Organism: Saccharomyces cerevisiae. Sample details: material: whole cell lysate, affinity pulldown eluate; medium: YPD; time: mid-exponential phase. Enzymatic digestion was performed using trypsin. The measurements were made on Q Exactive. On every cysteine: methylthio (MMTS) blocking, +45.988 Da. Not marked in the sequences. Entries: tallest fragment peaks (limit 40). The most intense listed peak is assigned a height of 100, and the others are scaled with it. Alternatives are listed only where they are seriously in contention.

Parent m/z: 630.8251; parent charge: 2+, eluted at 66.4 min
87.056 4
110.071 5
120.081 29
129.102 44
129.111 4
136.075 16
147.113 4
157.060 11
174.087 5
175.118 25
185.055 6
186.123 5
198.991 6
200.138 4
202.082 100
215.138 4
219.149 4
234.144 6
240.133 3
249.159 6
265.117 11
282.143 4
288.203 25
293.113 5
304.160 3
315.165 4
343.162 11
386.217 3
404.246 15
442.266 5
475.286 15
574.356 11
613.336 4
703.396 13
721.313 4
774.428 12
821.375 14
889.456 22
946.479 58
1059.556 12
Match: SNIGN[Deamidated]AEVAGLSK
Match probability: 99%
Chemical formula: C52H89N15O21
Theoretical neutral mass: 1259.6357 Da
Bonds covered: 10 of 12
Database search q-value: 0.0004
Protein match: High-affinity nicotinic acid transporter (TNA1, P53322)
Location: 108-120
Observed mass: 1259.636 Da
Residues whose order the peaks leave open: S1-N2, G10-L11
Peak assignments: 87.06 imm. N, 129.10 y1-18, 147.11 y1, 174.09 a2, 185.06 b2-17, 202.08 b2, 234.14 y2, 315.17 b3, 404.25 y4, 475.29 y5, 574.36 y6, 703.40 y7, 774.43 y8, 889.46 y9, 946.48 y10, 1059.56 y11